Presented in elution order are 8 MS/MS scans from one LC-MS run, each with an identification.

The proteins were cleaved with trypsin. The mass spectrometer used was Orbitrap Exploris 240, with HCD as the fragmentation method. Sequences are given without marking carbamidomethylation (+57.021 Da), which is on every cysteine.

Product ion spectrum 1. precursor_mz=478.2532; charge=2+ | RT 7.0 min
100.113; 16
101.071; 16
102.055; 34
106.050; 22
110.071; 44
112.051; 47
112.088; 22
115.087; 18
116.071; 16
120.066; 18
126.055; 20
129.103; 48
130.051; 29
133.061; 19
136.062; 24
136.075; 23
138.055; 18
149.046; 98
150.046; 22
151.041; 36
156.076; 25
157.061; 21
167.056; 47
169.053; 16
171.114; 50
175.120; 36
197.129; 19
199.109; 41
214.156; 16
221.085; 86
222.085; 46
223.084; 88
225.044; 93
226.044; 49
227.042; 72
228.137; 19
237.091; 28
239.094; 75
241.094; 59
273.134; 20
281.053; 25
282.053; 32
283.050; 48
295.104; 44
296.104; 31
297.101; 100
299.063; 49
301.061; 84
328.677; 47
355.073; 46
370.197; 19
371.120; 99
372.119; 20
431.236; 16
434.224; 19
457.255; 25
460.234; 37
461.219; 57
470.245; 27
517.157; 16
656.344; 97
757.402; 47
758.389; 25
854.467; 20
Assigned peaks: y1 (175.12); y3 (431.24); y5 (656.34); y5^2 (328.68); y6 (757.40); b2 (199.11); y6-H2O^2 (370.20); a2 (171.11); imm Q (101.07); imm R-NH3 (112.09)
Call: TPTPQQQR
Chance of being right: 90%
Modifications: none
Formula: C39H66N14O14
Precursor mass error: +3.7 ppm
Explained intensity: 15%

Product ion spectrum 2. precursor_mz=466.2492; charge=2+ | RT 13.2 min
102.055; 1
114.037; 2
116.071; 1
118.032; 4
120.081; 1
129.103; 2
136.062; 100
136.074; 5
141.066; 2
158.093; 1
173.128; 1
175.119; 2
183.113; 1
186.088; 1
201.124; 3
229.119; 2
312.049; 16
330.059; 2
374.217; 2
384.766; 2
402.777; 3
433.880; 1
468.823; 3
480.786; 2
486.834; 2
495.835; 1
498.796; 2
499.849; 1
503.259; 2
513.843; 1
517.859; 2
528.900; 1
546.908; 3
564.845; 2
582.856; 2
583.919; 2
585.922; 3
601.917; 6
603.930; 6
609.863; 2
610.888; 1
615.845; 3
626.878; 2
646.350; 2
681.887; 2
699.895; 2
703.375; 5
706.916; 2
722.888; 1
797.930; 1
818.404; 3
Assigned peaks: y1 (175.12); y3 (374.22); y4 (503.26); y6 (703.38); y7 (818.40); b2 (229.12); y1-NH3 (158.09); a2 (201.12); imm E (102.06)
Call: LDSLEAQR
Chance of being right: 90%
Modifications: none
Formula: C38H66N12O15
Precursor mass error: +7.3 ppm
Explained intensity: 9%

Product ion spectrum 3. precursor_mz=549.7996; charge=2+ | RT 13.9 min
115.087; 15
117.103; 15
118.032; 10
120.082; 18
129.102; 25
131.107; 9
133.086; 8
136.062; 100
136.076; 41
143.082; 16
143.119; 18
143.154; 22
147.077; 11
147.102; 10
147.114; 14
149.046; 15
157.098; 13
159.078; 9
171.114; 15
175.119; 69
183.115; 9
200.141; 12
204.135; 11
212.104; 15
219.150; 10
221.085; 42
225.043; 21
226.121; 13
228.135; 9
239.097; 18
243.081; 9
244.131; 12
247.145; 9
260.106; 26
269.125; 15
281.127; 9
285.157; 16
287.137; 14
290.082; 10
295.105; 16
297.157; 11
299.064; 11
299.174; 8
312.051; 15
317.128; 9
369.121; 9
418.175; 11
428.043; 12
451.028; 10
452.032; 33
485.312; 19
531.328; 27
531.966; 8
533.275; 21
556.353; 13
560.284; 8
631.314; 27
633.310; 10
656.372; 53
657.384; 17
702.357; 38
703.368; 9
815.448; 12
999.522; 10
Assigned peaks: y1 (147.11); y2 (204.14); y5 (485.31); y6 (556.35); y10 (999.52); b2 (157.10); a2 (129.10)
Call: VGEEQAPALGK
Chance of being right: 90%
Modifications: none
Formula: C47H79N13O17
Precursor mass error: +11.8 ppm
Explained intensity: 9%

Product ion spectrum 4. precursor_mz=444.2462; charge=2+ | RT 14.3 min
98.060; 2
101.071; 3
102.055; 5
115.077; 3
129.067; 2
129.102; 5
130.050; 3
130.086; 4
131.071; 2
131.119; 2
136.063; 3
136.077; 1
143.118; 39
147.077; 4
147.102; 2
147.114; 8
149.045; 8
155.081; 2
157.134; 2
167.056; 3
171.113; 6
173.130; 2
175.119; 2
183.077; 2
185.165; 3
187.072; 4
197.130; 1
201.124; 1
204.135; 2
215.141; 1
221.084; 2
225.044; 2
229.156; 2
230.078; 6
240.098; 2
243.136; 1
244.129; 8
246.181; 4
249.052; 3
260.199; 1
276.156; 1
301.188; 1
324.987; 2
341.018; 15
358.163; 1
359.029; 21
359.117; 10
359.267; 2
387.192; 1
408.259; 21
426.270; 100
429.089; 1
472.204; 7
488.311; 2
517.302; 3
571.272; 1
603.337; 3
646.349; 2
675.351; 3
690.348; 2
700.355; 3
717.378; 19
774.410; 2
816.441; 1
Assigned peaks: y1 (147.11); y2 (246.18); y3 (359.27); y4 (488.31); y5 (603.34); y6 (717.38); y7 (816.44); b2 (171.11); y1-H2O (129.10); y1-NH3 (130.09); y2-NH3 (229.16); y6-NH3 (700.36); a2 (143.12); internal DEL (358.16); internal NDEL (472.20); imm E (102.06)
Call: AVNDELVK
Chance of being right: 99%
Modifications: none
Formula: C38H66N10O14
Precursor mass error: +2.1 ppm
Explained intensity: 29%

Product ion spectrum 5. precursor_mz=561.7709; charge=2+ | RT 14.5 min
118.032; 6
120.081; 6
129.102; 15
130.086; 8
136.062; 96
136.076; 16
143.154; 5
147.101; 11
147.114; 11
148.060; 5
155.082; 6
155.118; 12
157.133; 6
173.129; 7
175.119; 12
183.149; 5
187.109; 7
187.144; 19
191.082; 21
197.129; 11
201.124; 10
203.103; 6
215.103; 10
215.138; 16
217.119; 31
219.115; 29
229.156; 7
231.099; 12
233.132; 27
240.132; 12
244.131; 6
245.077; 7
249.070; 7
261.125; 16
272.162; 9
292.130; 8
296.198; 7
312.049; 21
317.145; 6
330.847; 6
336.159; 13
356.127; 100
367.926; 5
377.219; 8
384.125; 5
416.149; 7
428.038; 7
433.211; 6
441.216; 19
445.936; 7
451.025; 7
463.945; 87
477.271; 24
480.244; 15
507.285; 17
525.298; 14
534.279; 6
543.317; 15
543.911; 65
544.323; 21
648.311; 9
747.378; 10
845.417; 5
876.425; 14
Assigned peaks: y1 (147.11); y4 (534.28); y5 (648.31); y6 (747.38); y7 (876.43); y1-H2O (129.10); y1-NH3 (130.09); a2 (219.12)
Call: M[Oxidation]VEVNNCLK
Chance of being right: 90%
Modifications: oxidation on M1
Formula: C45H79N13O16S2
Precursor mass error: +5.6 ppm
Explained intensity: 10%

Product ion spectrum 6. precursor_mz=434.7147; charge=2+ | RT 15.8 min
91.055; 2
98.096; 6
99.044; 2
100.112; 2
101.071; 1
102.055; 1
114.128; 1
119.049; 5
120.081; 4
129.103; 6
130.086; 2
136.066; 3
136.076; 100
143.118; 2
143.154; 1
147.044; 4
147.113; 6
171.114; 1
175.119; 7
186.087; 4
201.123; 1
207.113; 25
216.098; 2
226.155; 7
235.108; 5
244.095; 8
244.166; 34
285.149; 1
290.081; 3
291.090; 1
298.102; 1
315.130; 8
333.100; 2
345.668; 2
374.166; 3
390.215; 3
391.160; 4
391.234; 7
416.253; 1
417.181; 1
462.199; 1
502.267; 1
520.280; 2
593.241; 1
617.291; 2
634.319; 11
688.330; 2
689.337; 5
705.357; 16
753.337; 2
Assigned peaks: y1 (147.11); y2 (244.17); y3 (391.23); y4 (520.28); y5 (634.32); y6 (705.36); b2 (235.11); y1-H2O (129.10); y1-NH3 (130.09); y2-H2O (226.16); y4-H2O (502.27); y5-NH3 (617.29); y6-NH3 (688.33); a2 (207.11); internal AN (186.09); internal NE-CO (216.10); internal NE (244.10); internal ANE (315.13); internal NEF (391.16); internal ANEF (462.20); imm E (102.06); imm F (120.08); imm Y (136.08)
Call: YANEFPK
Chance of being right: 99%
Modifications: none
Formula: C41H57N9O12
Precursor mass error: +2.5 ppm
Explained intensity: 80%

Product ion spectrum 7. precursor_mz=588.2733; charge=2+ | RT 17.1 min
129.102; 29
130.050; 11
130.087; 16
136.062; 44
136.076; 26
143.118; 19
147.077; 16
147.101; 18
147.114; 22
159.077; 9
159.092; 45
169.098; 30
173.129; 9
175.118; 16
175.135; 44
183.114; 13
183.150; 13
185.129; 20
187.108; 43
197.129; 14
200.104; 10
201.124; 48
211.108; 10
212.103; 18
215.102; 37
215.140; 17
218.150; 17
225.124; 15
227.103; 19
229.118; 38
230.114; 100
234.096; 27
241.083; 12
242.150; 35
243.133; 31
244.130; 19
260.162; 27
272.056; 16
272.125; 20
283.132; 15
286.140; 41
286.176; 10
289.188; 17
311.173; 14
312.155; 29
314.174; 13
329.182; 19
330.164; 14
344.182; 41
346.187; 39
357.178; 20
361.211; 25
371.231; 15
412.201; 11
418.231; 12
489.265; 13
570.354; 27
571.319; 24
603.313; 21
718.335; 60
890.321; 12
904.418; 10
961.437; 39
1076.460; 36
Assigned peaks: y1 (147.11); y2 (218.15); y3 (289.19); y4 (418.23); y5 (489.27); y6 (603.31); y7 (718.34); y8 (904.42); y9 (961.44); y10 (1076.46); b2 (215.10); b3 (272.13); y1-H2O (129.10); y1-NH3 (130.09); y2-NH3 (201.12); a2 (187.11); a3 (244.13); imm W (159.09)
Call: VDGWDNAEAAK
Chance of being right: 99%
Modifications: none
Formula: C50H74N14O19
Precursor mass error: +5.6 ppm
Explained intensity: 32%

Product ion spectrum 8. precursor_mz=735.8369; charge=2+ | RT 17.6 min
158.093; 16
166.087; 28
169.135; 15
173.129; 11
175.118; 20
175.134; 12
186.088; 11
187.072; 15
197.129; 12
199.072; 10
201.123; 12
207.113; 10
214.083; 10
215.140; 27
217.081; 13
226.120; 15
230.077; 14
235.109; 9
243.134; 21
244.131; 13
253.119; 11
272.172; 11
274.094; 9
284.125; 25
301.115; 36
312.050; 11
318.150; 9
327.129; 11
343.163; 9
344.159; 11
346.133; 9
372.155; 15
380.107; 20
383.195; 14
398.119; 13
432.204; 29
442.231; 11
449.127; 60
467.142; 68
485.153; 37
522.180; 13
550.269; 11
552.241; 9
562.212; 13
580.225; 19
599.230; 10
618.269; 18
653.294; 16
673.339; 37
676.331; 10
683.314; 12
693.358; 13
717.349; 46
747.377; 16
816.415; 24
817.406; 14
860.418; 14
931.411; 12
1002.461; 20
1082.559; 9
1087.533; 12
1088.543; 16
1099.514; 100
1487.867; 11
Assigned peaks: y1 (175.12); y2 (272.17); y3 (432.20); y5 (618.27); y7 (816.42); y9 (1002.46); y10 (1099.51); y10^2 (550.27); b2 (187.07); b3 (301.12); b4 (372.16); y1-NH3 (158.09); a4 (344.16); internal PAD (284.13); internal PADV (383.20)
Call: ADNAPADVVADCPR
Chance of being right: 99%
Modifications: only the fixed ones
Formula: C59H95N19O23S
Precursor mass error: +1.6 ppm
Explained intensity: 31%